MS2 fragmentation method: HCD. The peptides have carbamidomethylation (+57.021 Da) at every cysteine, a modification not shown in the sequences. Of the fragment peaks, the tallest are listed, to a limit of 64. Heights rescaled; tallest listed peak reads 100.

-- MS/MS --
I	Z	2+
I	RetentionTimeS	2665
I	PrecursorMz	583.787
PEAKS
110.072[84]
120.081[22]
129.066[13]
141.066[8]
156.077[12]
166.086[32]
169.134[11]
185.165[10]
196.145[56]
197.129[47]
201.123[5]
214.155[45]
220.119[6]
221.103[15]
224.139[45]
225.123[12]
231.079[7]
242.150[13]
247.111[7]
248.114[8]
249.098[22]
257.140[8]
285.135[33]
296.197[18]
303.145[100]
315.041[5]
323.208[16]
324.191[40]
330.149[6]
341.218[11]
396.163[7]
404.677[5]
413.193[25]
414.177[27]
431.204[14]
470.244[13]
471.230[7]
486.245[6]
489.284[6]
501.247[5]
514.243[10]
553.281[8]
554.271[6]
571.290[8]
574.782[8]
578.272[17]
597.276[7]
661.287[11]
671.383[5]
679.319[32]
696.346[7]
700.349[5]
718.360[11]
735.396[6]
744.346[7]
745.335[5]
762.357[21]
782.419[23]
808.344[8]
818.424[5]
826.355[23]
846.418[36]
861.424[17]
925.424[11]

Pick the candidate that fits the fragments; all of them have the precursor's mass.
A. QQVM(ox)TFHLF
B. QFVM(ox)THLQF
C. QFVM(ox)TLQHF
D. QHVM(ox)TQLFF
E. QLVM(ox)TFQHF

E: QLVM(ox)TFQHF. A count of matched b and y ions gives 2 for A, 2 for B, 4 for C, 2 for D and 10 for E.

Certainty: 99%
Interpreted peaks: 303.145 -> y2, 110.072 -> H immonium, 214.155 -> a2, 224.139 -> b2-H2O, 324.191 -> b3-NH3, 846.418 -> b7-H2O, 285.135 -> y2-H2O, 679.319 -> y5, 166.086 -> y1, 414.177 -> y3-NH3, 413.193 -> y3-H2O, 826.355 -> y6, 120.081 -> F immonium, 762.357 -> y6-CH4SO, 578.272 -> y4, 861.424 -> y7-CH4SO, 323.208 -> b3-H2O, 431.204 -> y3, 242.150 -> b2, 470.244 -> b4-H2O, 225.123 -> b2-NH3, 925.424 -> y7, 718.360 -> b6-H2O, 341.218 -> b3, 514.243 -> int. TFQH, 571.290 -> b5-H2O, 574.782 -> precursor-H2O++, 808.344 -> y6-H2O, 471.230 -> b4-NH3, 247.111 -> int. VM(ox), 404.677 -> y6-H2O++, 501.247 -> b8++